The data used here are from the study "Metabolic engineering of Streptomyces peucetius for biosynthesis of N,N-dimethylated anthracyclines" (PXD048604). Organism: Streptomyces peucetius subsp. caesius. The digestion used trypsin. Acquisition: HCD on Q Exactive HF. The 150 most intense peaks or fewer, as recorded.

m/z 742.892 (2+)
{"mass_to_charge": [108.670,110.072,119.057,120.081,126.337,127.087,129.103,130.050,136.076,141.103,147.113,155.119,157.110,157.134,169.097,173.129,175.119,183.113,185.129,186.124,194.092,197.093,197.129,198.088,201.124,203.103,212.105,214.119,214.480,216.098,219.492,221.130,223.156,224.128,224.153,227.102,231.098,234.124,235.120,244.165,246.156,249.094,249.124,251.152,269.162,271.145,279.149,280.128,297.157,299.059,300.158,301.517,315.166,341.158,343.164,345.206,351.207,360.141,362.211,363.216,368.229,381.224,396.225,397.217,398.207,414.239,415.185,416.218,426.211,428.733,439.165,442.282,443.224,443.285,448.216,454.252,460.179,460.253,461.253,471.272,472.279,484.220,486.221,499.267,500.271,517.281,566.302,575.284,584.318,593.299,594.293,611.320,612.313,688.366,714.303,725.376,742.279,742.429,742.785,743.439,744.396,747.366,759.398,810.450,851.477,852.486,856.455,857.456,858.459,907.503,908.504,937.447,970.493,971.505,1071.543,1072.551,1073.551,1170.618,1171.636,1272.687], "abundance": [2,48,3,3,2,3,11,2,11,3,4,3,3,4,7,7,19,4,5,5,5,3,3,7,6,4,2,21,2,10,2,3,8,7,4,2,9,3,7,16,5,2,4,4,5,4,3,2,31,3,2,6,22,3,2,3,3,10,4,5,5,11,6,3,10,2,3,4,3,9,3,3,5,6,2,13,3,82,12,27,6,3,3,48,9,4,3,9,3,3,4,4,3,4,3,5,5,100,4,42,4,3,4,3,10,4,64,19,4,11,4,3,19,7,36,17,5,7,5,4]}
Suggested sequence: VNTVTNPALDPTSR (99%)
Molecular formula: C62H105N19O23 | Share of listed intensity explained: 44% | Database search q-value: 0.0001 | Protein's organism: Streptomyces peucetius
Ion assignments: y1 175.119, y4 460.253, y5 575.284, y6 688.366, y7 759.398, y8 856.455, y8^2 428.733, y9 970.493, y10 1071.543, y11 1170.618, b2 214.119, b3 315.166, b4 414.239, y1-18 157.110, y4-17 443.224, b2-17 197.093, b3-18 297.157, b4-18 396.225, b4-17 397.217, b6-18 611.320, a2 186.124, internal-PA-28 141.103, internal-AL-28 157.134, internal-PA 169.097, internal-TV-28 173.129, internal-TV-18 183.113, internal-AL 185.129, internal-NT-18 198.088, internal-TV 201.124, internal-NP 212.105, internal-NT 216.098, internal-ALD 300.158, internal-NTVT 416.218, y4 isotope 461.253, y8 isotope 857.456, y8 2nd isotope 858.459, y9 isotope 971.505, y10 isotope 1072.551, y10 2nd isotope 1073.551